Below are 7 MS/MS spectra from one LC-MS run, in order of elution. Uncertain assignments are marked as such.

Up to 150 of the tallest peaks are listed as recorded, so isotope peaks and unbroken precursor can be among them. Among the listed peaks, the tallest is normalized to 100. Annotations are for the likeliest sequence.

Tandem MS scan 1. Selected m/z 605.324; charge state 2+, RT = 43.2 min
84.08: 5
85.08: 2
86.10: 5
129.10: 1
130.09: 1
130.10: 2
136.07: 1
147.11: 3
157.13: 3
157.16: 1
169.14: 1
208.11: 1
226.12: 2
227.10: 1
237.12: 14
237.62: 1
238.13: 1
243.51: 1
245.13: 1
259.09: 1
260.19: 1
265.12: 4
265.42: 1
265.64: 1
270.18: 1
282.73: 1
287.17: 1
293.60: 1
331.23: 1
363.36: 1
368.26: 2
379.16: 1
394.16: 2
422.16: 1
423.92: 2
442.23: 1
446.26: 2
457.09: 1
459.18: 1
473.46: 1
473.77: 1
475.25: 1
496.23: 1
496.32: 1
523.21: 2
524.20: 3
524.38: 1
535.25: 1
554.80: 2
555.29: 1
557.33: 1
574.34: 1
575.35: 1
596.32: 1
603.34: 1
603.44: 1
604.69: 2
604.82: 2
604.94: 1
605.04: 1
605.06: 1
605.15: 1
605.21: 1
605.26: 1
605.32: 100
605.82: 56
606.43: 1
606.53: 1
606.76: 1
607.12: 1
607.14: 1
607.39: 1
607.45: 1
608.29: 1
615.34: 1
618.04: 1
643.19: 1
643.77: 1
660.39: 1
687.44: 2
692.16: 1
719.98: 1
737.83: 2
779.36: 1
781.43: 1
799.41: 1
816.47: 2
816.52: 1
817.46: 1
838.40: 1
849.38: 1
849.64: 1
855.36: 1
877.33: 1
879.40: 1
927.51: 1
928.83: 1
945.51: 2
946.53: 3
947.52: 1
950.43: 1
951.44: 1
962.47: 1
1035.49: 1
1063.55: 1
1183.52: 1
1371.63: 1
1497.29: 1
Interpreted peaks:
K-NH3 immonium 84.08
L/I immonium 86.10
y1-NH3 130.09
y1 147.11
a2 237.12
a2+i 238.13
int EE 259.09
b2 265.12
y3 331.23
b3 394.16
y4 446.26
b4 523.21
y9^2 554.80
y9^2+i 555.29
y5-NH3 557.33
y5 574.34
parent-H2O^2 596.32
parent^2 605.32
parent^2+i 605.82
y6 687.44
y7 816.47
b7 879.40
y8-H2O 927.51
y8 945.51
b8 950.43
b8+i 951.44
b9 1063.55
Shortlist:
1. TYEEIKDAIK (0.99)
Modifications: none
Intensity explained: 77%
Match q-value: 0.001

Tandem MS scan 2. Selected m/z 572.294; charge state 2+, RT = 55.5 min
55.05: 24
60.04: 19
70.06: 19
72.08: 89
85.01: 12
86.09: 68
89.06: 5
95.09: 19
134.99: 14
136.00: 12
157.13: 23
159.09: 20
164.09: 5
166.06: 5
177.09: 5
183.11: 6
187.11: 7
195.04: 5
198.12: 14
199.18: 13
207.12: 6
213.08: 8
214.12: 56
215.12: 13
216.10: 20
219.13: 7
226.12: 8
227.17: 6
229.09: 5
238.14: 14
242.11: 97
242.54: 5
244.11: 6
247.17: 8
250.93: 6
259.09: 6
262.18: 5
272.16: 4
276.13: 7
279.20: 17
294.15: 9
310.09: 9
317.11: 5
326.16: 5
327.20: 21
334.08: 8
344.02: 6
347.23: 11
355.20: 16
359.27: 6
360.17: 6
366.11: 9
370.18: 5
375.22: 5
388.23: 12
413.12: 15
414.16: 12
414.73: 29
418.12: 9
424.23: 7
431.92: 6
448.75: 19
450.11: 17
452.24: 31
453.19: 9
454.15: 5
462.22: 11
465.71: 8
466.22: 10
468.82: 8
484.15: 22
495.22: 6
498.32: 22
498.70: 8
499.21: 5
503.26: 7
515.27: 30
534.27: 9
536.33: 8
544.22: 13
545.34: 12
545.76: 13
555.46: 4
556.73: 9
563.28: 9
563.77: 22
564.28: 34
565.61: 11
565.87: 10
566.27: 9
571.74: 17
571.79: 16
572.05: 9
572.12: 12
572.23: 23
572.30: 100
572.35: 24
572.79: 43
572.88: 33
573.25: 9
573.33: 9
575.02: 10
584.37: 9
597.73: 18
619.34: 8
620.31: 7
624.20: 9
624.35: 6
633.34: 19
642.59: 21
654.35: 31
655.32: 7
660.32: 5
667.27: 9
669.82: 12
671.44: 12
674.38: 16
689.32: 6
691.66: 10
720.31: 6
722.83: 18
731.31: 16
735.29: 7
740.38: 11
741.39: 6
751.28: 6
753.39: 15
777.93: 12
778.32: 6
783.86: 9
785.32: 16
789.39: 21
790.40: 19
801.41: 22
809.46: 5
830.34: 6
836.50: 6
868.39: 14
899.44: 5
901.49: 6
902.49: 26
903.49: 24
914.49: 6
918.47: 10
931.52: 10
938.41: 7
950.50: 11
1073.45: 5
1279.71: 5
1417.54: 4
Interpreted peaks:
V immonium 72.08
L/I immonium 86.09
a3 214.12
a3+i 215.12
b3 242.11
b4 355.20
y3 359.27
y5 545.34
parent-NH3^2 563.77
y6 674.38
b8 785.32
y7 789.39
y7+i 790.40
y8 902.49
y8+i 903.49
Shortlist:
1. (+27.99)-GGVIDEDALVK (0.85)
2. another sequence or form (0.15)
Modifications: formylation on the N-terminus
Intensity explained: 23%
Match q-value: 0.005

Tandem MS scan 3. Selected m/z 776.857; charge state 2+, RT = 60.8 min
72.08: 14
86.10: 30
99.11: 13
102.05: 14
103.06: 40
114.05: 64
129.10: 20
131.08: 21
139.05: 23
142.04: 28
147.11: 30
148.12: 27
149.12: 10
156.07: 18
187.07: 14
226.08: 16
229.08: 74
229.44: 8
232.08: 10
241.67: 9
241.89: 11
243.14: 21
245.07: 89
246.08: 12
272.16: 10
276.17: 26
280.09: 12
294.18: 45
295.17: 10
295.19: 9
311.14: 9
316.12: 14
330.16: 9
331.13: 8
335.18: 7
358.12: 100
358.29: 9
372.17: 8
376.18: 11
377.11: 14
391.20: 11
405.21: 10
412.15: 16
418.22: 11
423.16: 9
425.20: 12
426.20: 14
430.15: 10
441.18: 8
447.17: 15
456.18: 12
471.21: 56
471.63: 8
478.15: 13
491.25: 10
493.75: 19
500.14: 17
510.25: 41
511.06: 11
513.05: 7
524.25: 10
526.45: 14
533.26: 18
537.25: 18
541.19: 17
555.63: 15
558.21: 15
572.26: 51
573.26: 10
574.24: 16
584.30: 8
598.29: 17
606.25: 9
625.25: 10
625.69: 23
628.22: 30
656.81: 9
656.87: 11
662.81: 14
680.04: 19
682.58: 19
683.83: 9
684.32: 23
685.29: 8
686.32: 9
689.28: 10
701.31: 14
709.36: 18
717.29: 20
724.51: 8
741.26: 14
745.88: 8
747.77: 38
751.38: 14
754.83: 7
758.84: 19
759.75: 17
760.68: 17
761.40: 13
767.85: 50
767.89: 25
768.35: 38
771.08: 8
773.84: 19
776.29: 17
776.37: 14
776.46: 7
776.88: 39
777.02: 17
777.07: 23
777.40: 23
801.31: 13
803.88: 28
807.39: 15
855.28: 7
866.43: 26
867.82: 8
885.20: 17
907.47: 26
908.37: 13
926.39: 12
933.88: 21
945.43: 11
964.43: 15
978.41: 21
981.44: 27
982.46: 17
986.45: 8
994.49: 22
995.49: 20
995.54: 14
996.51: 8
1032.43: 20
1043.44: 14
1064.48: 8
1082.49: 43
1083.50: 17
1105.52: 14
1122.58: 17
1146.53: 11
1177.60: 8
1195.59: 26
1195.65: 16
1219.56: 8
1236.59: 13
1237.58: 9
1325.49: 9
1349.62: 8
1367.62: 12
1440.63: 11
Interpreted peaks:
L/I immonium 86.10
y1 147.11
b2 187.07
b3 316.12
b4-H2O 412.15
b4 430.15
b5-NH3 541.19
b5 558.21
b6-NH3 628.22
parent-NH3^2 767.85
parent-NH3^2+i 768.35
y7 907.47
y8 994.49
y8+i 995.49
y9-NH3 1105.52
y9 1122.58
y10-NH3 1219.56
y10 1236.59
y10+i 1237.58
Shortlist:
1. GEENQSFLEELEK picked at isotope +1 (0.40)
2. another sequence or form (0.60)

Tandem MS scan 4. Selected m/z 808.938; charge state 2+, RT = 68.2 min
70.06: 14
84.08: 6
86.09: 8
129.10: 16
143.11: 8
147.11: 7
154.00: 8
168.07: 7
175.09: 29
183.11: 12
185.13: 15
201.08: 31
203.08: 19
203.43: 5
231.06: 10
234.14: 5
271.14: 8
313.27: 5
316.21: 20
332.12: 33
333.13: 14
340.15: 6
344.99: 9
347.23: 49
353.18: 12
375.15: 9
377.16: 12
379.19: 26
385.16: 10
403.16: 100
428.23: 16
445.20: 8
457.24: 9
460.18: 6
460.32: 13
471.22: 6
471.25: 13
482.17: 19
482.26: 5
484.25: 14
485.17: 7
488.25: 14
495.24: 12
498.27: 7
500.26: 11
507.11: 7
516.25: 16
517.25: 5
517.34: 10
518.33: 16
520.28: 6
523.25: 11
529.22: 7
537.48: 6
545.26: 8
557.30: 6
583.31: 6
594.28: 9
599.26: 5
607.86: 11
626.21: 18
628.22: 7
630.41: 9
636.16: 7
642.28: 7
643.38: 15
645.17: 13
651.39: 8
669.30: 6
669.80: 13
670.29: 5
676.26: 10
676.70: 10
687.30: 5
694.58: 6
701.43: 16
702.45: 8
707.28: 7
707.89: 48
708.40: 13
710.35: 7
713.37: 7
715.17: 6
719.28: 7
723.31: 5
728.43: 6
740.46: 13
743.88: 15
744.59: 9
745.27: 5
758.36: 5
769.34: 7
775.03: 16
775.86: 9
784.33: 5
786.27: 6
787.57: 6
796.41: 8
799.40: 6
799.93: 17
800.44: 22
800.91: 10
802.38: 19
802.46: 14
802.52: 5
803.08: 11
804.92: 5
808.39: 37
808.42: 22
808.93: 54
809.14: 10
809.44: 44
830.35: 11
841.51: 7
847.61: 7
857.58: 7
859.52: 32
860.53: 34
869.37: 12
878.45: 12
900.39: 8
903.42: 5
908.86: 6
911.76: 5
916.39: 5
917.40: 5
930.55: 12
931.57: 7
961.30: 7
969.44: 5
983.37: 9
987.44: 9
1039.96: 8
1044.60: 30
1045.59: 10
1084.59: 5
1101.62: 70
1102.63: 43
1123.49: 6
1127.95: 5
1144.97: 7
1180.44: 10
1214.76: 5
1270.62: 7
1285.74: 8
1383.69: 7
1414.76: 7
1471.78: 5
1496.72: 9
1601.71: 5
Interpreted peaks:
L/I immonium 86.09
y1 147.11
a2 175.09
b2 203.08
y2 234.14
b3 332.12
y3 347.23
b4-H2O 385.16
b4 403.16
y4 460.32
b5 516.25
b5+i 517.25
y5 517.34
y13^2 607.86
y6 630.41
y14^2 643.38
b7-H2O 669.30
b7 687.30
y15^2 707.89
parent-H2O^2 799.93
parent-NH3^2 800.44
parent^2 808.93
parent^2+i 809.44
y9-H2O 841.51
y9 859.52
y10 930.55
b11-H2O 969.44
b11 987.44
y11 1044.60
y12-NH3 1084.59
y12 1101.62
y12+i 1102.63
b14 1270.62
y14 1285.74
y15 1414.76
Shortlist:
1. AMEAIGNAGTAIGILSK (0.99)
Modifications: none
Intensity explained: 41%
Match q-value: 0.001

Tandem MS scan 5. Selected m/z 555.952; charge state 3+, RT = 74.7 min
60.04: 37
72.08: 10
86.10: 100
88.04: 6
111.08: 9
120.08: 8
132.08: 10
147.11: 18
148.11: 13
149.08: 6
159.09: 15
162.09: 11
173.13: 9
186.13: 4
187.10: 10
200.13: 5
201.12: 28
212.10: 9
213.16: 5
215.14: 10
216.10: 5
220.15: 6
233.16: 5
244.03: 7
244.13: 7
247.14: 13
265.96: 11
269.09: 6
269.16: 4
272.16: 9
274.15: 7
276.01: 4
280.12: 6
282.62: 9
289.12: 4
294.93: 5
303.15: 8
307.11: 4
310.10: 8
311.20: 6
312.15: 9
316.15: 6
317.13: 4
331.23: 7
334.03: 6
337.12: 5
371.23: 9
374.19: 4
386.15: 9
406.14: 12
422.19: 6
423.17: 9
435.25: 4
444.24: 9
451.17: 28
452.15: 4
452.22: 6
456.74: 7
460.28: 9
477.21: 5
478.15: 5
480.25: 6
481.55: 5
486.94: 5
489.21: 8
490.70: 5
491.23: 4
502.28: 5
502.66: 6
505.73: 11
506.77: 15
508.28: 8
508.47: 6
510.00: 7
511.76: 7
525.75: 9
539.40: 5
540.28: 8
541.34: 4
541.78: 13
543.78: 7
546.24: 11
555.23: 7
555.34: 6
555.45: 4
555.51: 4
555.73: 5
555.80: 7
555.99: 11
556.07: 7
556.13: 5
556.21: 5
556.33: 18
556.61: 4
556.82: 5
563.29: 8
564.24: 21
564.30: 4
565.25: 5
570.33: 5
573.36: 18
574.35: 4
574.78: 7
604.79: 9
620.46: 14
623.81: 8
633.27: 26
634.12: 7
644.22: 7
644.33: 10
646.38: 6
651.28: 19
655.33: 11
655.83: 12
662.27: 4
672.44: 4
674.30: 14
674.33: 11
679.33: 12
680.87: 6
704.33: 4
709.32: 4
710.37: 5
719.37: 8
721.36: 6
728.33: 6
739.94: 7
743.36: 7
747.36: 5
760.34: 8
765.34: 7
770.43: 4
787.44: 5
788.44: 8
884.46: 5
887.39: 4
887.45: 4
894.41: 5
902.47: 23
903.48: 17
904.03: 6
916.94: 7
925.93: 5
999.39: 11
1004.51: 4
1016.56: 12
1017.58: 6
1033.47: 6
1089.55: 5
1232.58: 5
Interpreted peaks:
S immonium 60.04
V immonium 72.08
L/I immonium 86.10
y1 147.11
y2-NH3 201.12
b5^2 282.62
int SLD 316.15
y3 331.23
b3 337.12
b4 451.17
y4 460.28
b9-NH3^2 489.21
y9^2 508.28
b5-H2O 546.24
b5 564.24
b5+i 565.25
y5 573.36
b6-H2O 633.27
b6 651.28
y7-NH3 770.43
y7 787.44
y8-H2O 884.46
y8 902.47
Shortlist:
1. (+27.99)-HNGNISLDDVIEIAK (0.85)
2. another sequence or form (0.15)
Modifications: formylation on the N-terminus
Intensity explained: 31%
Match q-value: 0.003

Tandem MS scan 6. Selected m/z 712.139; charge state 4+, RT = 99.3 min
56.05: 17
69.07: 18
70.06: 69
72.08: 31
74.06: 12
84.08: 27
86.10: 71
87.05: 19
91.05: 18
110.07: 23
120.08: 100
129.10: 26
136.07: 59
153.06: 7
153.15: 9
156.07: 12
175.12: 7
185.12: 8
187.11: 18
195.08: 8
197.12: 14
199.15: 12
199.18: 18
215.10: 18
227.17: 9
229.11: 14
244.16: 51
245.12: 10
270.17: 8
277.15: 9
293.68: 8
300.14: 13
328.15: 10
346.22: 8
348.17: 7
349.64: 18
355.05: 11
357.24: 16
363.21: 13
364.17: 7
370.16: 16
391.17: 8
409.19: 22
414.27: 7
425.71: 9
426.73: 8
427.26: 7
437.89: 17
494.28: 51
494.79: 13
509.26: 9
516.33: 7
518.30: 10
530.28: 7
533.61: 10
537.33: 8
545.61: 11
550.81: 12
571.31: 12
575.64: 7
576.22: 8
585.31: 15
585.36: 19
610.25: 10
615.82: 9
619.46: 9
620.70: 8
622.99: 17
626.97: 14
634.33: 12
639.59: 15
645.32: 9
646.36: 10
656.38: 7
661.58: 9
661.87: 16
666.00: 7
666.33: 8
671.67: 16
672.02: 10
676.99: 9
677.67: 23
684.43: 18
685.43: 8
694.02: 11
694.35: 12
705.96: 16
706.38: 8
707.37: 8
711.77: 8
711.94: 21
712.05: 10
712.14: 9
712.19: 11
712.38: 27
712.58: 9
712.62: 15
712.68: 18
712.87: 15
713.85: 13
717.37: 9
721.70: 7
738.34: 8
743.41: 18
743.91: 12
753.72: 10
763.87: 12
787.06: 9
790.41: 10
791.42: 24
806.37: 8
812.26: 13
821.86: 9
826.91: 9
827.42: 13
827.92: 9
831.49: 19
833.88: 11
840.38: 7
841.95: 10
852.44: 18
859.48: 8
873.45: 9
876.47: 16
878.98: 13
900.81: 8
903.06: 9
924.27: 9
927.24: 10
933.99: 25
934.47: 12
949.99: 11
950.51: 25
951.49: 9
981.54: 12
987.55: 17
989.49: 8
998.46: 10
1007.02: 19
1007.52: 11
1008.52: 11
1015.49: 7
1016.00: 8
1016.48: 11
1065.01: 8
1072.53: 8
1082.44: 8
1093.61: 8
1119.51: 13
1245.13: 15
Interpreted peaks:
P immonium 70.06
V immonium 72.08
y1^2 74.06
K-NH3 immonium 84.08
L/I immonium 86.10
H immonium 110.07
F immonium 120.08
y2 244.16
y3 357.24
int FNF 409.19
b7^2 425.71
b13^3 494.28
y5 585.36
b18^3 671.67
y6 684.43
parent-NH3^4 707.37
b6-H2O 717.37
b20^3 753.72
b15^2 826.91
y15-NH3^2 827.42
y15-NH3^2+i 827.92
y7 831.49
b16^2 876.47
b17^2 949.99
b18^2 1007.02
b18^2+i 1007.52
Shortlist:
1. KVSPWHDIPLHLGDGVFNFVVEIPK picked at isotope +2 (0.80)
2. another sequence or form (0.20)

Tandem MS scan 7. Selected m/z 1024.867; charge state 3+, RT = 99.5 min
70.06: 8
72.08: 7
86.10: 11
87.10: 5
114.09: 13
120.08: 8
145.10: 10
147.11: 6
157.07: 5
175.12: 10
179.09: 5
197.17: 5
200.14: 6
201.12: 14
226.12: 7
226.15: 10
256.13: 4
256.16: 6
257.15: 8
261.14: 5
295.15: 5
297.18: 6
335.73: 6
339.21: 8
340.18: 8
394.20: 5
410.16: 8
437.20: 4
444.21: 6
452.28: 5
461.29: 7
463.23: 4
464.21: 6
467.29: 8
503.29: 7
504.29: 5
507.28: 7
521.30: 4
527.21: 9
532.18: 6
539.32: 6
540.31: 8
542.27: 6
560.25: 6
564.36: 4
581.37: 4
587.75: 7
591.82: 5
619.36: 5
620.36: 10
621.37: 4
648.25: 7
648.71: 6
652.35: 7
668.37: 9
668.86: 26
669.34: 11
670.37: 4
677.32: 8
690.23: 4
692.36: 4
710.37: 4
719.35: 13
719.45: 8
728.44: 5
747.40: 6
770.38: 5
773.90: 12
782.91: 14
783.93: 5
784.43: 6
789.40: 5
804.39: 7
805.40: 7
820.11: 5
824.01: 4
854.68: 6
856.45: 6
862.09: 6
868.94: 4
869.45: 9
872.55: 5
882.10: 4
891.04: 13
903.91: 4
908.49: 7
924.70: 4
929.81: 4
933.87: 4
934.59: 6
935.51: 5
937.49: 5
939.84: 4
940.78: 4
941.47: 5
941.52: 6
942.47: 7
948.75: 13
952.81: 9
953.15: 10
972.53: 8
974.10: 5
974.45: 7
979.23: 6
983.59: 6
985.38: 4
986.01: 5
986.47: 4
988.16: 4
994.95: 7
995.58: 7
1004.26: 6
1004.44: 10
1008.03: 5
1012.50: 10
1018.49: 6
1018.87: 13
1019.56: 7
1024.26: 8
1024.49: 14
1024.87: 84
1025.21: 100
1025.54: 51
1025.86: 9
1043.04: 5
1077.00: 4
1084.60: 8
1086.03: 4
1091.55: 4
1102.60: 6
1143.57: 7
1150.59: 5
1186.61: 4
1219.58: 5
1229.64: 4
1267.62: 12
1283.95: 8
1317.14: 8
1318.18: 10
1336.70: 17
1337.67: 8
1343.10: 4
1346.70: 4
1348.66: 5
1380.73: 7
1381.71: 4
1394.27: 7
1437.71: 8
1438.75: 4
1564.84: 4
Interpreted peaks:
P immonium 70.06
V immonium 72.08
L/I immonium 86.10
y1 175.12
a2 200.14
int TPG 256.13
y4 503.29
y10^2 542.27
y11^2 591.82
y13^2 668.86
y6-NH3 710.37
b13^2 747.40
b14-H2O^2 773.90
b14^2 782.91
b17-H2O^2 908.49
b18-NH3^2 937.49
y8 941.47
b9-NH3 972.53
y19^2 986.01
y9 1012.50
parent-H2O^3 1018.87
parent^3 1024.87
parent^3+i 1025.21
parent^3+2i 1025.54
b10-H2O 1084.60
y25^2 1318.18
y13 1336.70
b12 1380.73
b14 1564.84
Shortlist:
1. LNPLVS(+27.99)HLSLYDIAATPGVAADVSHINTR (0.20)
2. LNPLVSHLS(+27.99)LYDIAATPGVAADVSHINTR (0.15)
3. another sequence or form (0.65)
Positional isomers that this scan does not fully resolve.

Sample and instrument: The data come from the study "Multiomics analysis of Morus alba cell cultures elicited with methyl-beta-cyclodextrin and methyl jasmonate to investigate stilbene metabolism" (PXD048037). Species sampled: Morus alba. Sample details: material: suspension culture cells; extract: total protein, phenol extraction, tryptic digest; time: 24 h. Proteins were subjected to digestion with trypsin. Tandem mass spectra were obtained on 6550 iFunnel Q-TOF LC/MS by means of CID fragmentation.